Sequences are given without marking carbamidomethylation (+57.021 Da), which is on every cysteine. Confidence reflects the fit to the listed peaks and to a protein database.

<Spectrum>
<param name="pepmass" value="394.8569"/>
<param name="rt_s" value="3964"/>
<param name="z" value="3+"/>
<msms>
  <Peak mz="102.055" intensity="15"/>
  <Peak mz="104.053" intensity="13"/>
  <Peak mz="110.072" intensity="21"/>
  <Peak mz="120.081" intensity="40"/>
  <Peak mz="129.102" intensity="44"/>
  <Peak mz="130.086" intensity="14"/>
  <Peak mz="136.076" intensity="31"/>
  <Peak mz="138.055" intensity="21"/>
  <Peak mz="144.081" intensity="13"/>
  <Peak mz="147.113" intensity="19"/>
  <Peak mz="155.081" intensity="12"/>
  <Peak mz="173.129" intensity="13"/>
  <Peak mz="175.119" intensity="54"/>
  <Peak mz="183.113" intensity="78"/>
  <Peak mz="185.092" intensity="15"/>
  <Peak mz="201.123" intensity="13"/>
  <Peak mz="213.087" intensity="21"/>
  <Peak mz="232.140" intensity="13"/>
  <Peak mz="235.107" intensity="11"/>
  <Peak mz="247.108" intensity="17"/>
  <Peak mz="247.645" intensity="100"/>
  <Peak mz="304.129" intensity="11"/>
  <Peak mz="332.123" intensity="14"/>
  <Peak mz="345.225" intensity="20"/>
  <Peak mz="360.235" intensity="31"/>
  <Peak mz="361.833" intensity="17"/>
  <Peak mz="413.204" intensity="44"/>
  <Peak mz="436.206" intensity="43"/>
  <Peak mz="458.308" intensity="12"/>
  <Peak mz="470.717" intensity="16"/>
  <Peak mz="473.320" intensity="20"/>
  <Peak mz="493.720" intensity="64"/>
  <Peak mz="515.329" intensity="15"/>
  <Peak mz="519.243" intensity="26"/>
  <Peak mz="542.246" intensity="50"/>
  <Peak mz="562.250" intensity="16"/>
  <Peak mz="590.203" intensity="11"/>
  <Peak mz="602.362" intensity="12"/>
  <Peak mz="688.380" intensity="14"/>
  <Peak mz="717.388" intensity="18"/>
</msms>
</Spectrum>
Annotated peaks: y1 +R 175.119, y3^2 +YR 247.645, y6^2 +FS[Formyl]D 436.206, y7^2 +D 493.720, y8^2 +P 542.246, y8^3 361.833, imm. F 120.081, imm. Y 136.076
Candidates, best first:
1. VPDFS[Formyl]DYRR	probable, 85%
Modifications: formylation on S5; Calculated mass: 1181.5465 Da; Precursor mass error: +2.0 ppm; Share of listed intensity explained: 39%; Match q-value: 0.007; Protein: Cytochrome b-c1 complex subunit Rieske, mitochondrial (Uqcrfs1, Q9CR68); Protein positions: 85-93; Precursor neutral mass: 1181.549 Da; Order not fixed by the main ion series: F4-D6, Y7-R8

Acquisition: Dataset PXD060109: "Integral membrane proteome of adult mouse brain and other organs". The sample comes from Mus musculus. Cleavage enzyme: trypsin.